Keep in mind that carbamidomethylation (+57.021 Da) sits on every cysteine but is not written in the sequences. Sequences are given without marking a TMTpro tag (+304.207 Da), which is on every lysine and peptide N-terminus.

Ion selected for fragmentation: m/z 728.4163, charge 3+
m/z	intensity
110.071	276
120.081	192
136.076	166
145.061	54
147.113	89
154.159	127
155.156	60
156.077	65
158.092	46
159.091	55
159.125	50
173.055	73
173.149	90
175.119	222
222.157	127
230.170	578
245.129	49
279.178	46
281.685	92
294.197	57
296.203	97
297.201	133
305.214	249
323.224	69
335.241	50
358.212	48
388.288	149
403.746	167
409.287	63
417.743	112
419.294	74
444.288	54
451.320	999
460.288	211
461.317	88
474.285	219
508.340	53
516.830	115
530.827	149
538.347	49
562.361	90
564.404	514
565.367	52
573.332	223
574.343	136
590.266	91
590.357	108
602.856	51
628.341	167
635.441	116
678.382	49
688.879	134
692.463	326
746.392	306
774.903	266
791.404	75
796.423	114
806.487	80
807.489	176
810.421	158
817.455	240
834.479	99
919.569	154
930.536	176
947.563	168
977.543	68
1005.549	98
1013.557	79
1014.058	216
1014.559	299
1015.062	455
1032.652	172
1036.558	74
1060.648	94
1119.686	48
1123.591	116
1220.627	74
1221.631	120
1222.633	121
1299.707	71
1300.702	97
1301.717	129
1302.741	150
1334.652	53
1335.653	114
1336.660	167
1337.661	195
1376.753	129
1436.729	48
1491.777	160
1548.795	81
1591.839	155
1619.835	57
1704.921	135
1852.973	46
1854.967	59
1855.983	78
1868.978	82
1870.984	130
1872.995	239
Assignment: REPFLLSGGDDGALK
Estimated confidence: 99%
Other possibilities: n/a
Calculated mass: 2182.2243 Da
Precursor error: +1.3 ppm
Matched intensity: 49%
Backbone bonds with an ion: 12 of 14
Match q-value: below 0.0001
Source protein: Glutamate-rich WD repeat-containing protein 1 (GRWD1, Q9BQ67)
Observed mass: 2182.227 Da
Interpreted peaks: y1 at 451.320; y2 at 564.404; y3 at 635.441; y4 at 692.463; y5 at 807.489; y8 at 1036.558; y9 at 1123.591; b1 at 461.317; b2 at 590.357; b4 at 834.479; b4^2+ at 417.743; b5 at 947.563; b5^2+ at 474.285; b6 at 1060.648; b6^2+ at 530.827; b7^2+ at 574.343; b8^2+ at 602.856; b10 at 1376.753; b10^2+ at 688.879; b11 at 1491.777; b11^2+ at 746.392; b12 at 1548.795; b12^2+ at 774.903; b13 at 1619.835; b13^2+ at 810.421; y14-18 at 1704.921; b2-17 at 573.332; b4-17 at 817.455; b5-17 at 930.536; a2 at 562.361; a4 at 806.487; a5 at 919.569; a6 at 1032.652; a13 at 1591.839; SG internal at 145.061; GD internal at 173.055; PF internal at 245.129; PFL internal at 358.212; imm(F) at 120.081; intact tag at 305.214

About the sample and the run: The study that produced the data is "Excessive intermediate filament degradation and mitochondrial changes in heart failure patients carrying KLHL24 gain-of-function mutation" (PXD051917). Species sampled: Homo sapiens. Protein cleavage by trypsin. Mass spectrometer Orbitrap Exploris 480, fragmentation HCD.